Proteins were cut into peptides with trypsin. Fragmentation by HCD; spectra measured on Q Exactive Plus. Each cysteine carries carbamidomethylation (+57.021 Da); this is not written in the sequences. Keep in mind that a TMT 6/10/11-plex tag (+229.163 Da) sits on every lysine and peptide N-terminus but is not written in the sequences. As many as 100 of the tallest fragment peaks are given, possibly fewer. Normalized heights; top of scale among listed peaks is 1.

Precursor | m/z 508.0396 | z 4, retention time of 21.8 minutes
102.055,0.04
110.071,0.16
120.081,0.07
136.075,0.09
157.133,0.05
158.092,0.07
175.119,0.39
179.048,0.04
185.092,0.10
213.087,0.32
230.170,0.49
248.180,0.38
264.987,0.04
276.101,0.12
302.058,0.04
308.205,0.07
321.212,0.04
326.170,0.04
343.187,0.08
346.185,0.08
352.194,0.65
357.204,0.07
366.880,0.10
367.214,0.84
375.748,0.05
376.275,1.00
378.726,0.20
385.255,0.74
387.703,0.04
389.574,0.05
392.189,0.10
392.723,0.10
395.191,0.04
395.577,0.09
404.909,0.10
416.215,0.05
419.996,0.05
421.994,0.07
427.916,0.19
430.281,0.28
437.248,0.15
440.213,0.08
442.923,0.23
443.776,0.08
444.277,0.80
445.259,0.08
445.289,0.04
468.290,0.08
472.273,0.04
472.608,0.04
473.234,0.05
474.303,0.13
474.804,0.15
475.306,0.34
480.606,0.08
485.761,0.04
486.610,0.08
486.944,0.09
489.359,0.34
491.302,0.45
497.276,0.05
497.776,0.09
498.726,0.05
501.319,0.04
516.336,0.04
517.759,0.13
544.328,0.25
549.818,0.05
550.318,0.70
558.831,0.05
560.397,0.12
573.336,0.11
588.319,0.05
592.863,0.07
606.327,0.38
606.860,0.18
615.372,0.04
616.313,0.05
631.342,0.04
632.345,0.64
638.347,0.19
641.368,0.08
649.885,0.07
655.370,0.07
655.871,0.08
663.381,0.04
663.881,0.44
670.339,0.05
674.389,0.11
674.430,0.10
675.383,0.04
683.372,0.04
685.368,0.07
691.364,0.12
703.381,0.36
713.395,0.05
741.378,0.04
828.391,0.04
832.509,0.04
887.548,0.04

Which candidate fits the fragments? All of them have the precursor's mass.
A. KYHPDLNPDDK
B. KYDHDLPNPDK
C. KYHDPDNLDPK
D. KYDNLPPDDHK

Option A. The matched b and y ions number 14 for A, 3 for B, 6 for C and 2 for D.

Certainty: secure
Assigned peaks:
m/z 110.071: immonium H
m/z 136.075: immonium Y
m/z 185.092: PD-CO internal
m/z 213.087: PD internal
m/z 230.170: tag ion
m/z 326.170: PDL internal
m/z 343.187: y4-H2O++
m/z 352.194: y4++
m/z 367.214: b5+++
m/z 375.748: b2++
m/z 376.275: y1
m/z 404.909: b6+++
m/z 440.213: PDLN internal
m/z 442.923: b7+++
m/z 444.277: b3++
m/z 491.302: y2
m/z 550.318: b5++
m/z 588.319: y3-H2O
m/z 606.327: y3
m/z 606.860: b6++
m/z 655.370: b7-NH3++
m/z 655.871: b7-NH3++ isotope
m/z 663.881: b7++
m/z 685.368: y4-H2O
m/z 703.381: y4
m/z 887.548: b3
Apparently also in the isolation window: SQVM[Oxidation]TGNAIK (3+), giving b2 445.259, y2 489.359, b3 544.328, y3 560.397, b4 691.364, y6 832.509